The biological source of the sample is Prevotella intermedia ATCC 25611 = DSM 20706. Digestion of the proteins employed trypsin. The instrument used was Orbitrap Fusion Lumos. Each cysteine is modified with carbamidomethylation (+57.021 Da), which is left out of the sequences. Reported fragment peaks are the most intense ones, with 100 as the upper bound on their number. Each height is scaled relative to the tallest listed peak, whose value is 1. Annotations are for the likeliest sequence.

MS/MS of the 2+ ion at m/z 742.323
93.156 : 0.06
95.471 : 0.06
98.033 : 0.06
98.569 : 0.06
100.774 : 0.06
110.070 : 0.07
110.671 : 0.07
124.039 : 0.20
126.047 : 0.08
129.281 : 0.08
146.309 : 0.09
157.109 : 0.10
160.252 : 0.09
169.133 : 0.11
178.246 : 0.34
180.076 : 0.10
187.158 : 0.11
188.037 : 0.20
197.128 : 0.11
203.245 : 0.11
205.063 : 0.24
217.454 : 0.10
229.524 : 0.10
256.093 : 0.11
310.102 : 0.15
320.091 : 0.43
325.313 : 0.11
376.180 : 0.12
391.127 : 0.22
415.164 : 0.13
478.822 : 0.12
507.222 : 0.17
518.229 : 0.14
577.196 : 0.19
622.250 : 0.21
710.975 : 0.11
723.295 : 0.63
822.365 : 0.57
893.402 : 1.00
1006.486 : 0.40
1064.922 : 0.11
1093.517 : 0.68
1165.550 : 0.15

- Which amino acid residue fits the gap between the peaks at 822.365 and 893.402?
  gap=71.037; residue=alanine (A); residue mass=71.037

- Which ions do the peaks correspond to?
  b2 205.063; b3-CH4SO 256.093; b3 320.091; y3 376.180; b4 391.127; y4 507.222; y5 622.250; y6 723.295; y7 822.365; y8 893.402; y9 1006.486; y10 1093.517

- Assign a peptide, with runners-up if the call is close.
  GM[+15.9949]DASLAVTDMNDK - near certain

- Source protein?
  Translocation and assembly module TamB C-terminal domain-containing protein (PIOMA14_II_0655, A0A0T7APW2), residues 973 to 986; number of other genes with the same peptide: 11.

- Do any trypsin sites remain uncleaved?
  No missed cleavages.

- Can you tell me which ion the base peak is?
  At m/z 893.402: y8, corresponding to the last 8 residues (AVTDMNDK), charge 1+.